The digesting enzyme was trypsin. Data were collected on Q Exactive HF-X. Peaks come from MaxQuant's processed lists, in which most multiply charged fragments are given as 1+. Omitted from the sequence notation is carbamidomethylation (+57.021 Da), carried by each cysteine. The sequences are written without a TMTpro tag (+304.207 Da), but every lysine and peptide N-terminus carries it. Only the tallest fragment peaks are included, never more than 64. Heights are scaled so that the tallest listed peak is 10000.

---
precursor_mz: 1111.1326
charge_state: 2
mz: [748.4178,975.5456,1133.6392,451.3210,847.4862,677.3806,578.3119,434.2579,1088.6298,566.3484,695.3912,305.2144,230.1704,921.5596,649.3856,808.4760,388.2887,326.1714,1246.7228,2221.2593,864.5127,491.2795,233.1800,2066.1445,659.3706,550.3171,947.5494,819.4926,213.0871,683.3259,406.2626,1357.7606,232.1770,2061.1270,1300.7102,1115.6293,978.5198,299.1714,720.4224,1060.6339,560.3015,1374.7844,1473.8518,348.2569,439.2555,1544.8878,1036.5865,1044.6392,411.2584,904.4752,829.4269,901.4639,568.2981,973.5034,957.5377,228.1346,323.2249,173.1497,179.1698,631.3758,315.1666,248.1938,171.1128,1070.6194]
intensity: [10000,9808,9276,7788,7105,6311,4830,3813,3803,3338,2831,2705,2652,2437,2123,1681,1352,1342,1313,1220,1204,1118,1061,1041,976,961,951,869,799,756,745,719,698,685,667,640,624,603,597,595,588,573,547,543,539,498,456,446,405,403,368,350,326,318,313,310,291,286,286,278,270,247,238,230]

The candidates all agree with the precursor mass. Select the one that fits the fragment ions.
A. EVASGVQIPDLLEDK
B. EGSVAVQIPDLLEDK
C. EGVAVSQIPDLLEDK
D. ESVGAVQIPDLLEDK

Final answer: B, EGSVAVQIPDLLEDK. Matched ions (b and y): 16 for A, 20 for B, 15 for C and 18 for D.

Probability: 99%
Identified fragments: 171.1128 int. VA, 213.0871 int. PD, 228.1346 int. VQ, 299.1714 int. AVQ, 305.2144 tag ion, 315.1666 int. GSVA, 326.1714 int. IPD, 406.2626 a1, 434.2579 b1, 439.2555 int. IPDL, 451.3210 y1, 491.2795 b2, 550.3171 a3, 560.3015 b3-H2O, 566.3484 y2, 568.2981 int. PDLLE, 578.3119 b3, 649.3856 a4, 659.3706 b4-H2O, 677.3806 b4, 683.3259 int. PDLLED, 695.3912 y3, 720.4224 a5, 748.4178 b5, 808.4760 y4, 819.4926 a6, 847.4862 b6, 921.5596 y5, 947.5494 a7, 957.5377 b7-H2O, 975.5456 b7, 1036.5865 y6, 1060.6339 a8, 1070.6194 b8-H2O, 1088.6298 b8, 1115.6293 y7-H2O, 1133.6392 y7, 1246.7228 y8, 1300.7102 b10, 1357.7606 y9-NH3, 1374.7844 y9, 1473.8518 y10, 1544.8878 y11, 2221.2593 p